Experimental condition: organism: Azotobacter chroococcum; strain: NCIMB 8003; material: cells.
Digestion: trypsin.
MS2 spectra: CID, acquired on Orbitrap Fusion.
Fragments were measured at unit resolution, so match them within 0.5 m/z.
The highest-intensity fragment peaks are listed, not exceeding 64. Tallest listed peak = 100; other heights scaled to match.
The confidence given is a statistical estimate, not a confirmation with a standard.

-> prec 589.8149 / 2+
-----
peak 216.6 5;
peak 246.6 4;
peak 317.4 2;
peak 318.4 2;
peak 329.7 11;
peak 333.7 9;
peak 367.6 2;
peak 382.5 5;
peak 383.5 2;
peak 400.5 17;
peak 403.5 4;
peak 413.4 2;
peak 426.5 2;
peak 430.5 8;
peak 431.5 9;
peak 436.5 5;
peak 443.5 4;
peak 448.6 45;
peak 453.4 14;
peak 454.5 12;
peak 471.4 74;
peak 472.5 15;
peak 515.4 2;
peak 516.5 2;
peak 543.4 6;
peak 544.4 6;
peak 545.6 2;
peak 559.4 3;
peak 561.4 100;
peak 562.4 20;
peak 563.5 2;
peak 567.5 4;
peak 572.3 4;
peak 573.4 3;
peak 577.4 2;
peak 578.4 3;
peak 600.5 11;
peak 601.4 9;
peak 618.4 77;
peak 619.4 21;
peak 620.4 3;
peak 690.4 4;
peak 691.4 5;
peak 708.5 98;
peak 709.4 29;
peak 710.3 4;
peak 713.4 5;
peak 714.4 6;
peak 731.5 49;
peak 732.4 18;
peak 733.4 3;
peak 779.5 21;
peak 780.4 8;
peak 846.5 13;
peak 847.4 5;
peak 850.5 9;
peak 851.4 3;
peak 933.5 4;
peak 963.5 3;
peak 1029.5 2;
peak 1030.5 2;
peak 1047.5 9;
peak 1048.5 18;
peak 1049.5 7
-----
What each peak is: b4 at 400.5; y4 at 448.6; b5-H2O at 453.4; b5 at 471.4; b5+i at 472.5; y5-H2O at 543.4; y5 at 561.4; y5+i at 562.4; b6-H2O at 600.5; b6 at 618.4; b6+i at 619.4; y6-H2O at 690.4; y6-NH3 at 691.4; y6 at 708.5; y6+i at 709.4; b7-H2O at 713.4; b7-NH3 at 714.4; b7 at 731.5; b7+i at 732.4; y7 at 779.5; y7+i at 780.4; b8 at 846.5; b8+i at 847.4; y8 at 850.5; y8+i at 851.4; b9 at 933.5; y9 at 963.5; b10-H2O at 1029.5; b10 at 1047.5
Suggested sequence: SQLAAFLDSNI
Reliability: 99%
Formula: C52H83N13O18 | Mass error: +14.7 ppm | Share of listed intensity explained: 81% | Measured neutral mass: 1177.615 Da